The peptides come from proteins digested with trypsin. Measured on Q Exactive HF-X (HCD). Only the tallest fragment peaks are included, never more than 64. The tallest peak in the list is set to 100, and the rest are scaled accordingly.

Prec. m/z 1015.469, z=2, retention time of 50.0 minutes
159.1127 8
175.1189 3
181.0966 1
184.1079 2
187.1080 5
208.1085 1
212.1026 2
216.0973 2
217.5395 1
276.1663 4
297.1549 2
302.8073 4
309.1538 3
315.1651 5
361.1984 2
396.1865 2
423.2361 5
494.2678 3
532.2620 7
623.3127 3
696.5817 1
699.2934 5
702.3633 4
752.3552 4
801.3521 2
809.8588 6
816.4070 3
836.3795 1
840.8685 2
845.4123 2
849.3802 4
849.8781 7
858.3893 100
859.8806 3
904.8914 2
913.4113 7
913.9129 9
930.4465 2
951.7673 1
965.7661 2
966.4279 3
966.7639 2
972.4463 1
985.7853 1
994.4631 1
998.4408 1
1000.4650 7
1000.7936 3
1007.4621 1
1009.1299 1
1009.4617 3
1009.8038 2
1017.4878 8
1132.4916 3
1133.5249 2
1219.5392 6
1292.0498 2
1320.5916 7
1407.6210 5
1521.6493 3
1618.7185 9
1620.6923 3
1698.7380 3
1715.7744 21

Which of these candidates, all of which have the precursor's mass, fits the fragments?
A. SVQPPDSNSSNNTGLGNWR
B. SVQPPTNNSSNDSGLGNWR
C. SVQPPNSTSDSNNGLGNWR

(C)

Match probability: 0.99
Peak assignments:
| m/z | ion |
|---|---|
| 858.3893 | y16++ |
| 1715.7744 | y16 |
| 913.9129 | y17-NH3++ |
| 1618.7185 | y15 |
| 159.1127 | a2 |
| 1017.4878 | y9 |
| 913.4113 | y8-NH3 |
| 849.8781 | y16-NH3++ |
| 1320.5916 | y12 |
| 532.2620 | y4 |
| 1000.4650 | y9-NH3 |
| 809.8588 | y15++ |
| 1219.5392 | y11 |
| 315.1651 | b3 |
| 1407.6210 | y13 |
| 187.1080 | b2 |
| 849.3802 | y16-H2O++ |
| 702.3633 | y6 |
| 309.1538 | int PPN |
| 175.1189 | y1 |
| 623.3127 | b6 |
| 1698.7380 | y16-NH3 |
| 1132.4916 | y10 |
| 1521.6493 | y14 |
| 816.4070 | y7 |
| 930.4465 | y8 |
| 212.1026 | int PN |
| 361.1984 | y2 |
| 184.1079 | int PN-CO |
| 396.1865 | int PPNS |
| 297.1549 | b3-H2O |
| 801.3521 | y15-NH3++ |